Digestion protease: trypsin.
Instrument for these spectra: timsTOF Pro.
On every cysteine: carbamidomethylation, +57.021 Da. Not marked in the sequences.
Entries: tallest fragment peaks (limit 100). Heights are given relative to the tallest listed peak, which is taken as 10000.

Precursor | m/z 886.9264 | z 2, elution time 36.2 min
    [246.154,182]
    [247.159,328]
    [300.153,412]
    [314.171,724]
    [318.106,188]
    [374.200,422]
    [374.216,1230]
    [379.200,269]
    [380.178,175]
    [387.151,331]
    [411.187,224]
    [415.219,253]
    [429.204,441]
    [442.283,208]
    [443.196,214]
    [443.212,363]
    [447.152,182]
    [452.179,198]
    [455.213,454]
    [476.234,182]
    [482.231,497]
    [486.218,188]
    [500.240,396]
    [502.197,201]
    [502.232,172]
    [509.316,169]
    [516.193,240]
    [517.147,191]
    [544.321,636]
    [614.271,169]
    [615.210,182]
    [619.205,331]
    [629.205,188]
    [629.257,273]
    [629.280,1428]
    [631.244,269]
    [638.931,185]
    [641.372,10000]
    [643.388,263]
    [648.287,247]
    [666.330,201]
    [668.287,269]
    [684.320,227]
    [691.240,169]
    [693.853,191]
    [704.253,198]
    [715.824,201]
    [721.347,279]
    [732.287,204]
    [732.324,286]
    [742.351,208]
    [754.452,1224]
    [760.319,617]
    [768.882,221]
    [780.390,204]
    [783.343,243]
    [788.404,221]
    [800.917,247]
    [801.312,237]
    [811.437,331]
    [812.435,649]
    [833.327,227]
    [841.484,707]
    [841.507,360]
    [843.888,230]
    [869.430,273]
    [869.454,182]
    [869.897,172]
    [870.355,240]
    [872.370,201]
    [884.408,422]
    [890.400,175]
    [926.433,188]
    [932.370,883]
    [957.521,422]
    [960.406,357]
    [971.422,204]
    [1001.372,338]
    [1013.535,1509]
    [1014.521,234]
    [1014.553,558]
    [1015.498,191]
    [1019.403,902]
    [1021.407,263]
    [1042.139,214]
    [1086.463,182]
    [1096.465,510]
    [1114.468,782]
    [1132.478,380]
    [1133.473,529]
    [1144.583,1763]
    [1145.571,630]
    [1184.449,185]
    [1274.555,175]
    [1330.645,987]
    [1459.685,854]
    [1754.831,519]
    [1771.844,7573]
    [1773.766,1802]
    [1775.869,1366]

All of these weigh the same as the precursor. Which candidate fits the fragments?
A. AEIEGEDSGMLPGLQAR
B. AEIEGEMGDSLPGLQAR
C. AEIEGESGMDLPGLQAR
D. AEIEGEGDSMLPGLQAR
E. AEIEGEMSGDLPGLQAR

B (AEIEGEMGDSLPGLQAR).

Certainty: 99%
Peak identities:
y2	246.154
int IEG	300.153
b3	314.171
y3	374.216
a4	415.219
b4	443.212
int EGEM	447.152
b5-H2O	482.231
b5	500.240
y5	544.321
b6	629.280
y6	641.372
y14-H2O^2+	721.347
a7	732.324
y7	754.452
b7	760.319
y8	841.484
b9	932.370
b10-H2O	1001.372
y10	1013.535
b10	1019.403
b11-H2O	1114.468
b11	1132.478
b11 M+1	1133.473
y11	1144.583
y13	1330.645
y14	1459.685